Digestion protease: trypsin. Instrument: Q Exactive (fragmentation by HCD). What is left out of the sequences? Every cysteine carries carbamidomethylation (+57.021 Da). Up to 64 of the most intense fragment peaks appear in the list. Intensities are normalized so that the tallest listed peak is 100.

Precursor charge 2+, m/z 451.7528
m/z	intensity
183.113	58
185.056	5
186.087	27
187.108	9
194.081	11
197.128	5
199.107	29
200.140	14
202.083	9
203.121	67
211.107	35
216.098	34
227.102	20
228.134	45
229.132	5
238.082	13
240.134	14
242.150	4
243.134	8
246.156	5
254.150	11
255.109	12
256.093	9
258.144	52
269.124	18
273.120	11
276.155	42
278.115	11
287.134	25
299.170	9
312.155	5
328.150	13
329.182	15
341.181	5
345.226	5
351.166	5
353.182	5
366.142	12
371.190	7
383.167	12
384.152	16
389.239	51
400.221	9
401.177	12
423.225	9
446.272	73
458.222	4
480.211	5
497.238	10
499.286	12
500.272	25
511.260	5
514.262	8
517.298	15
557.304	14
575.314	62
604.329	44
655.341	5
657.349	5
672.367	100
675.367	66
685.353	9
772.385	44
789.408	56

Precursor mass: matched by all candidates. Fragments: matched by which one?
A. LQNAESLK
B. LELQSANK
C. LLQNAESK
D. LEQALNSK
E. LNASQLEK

The answer is E, LNASQLEK. Matched b and y ions: 2 for A, 2 for B, 1 for C, 3 for D and 9 for E.

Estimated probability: 99%
Fragment matches: y6 at 675.367 | y7 at 789.408 | y2-H2O at 258.144 | y3 at 389.239 | b2 at 228.134 | y5 at 604.329 | y7-NH3 at 772.385 | y2 at 276.155 | b2-NH3 at 211.107 | internal-SQ at 216.098 | internal-NA at 186.087 | y4-NH3 at 500.272 | internal-ASQ at 287.134 | internal-ASQ-H2O at 269.124 | y6-H2O(2+) at 329.182 | y4 at 517.298 | a2 at 200.140 | internal-NAS-H2O at 255.109 | internal-NASQ at 401.177 | y4-H2O at 499.286 | internal-NAS at 273.120 | b5-NH3 at 497.238 | b3 at 299.170 | internal-ASQL at 400.221 | internal-LE at 243.134 | b5 at 514.262 | internal-QLE at 371.190 | internal-QLE-H2O at 353.182 | internal-QL at 242.150 | internal-SQLE at 458.222
Probably mixed in: MVPETVAR, 2+, precursor 451.74. Ions: y2 at 246.156 | y3 at 345.226 | y4 at 446.272 | y5 at 575.314 | y6 at 672.367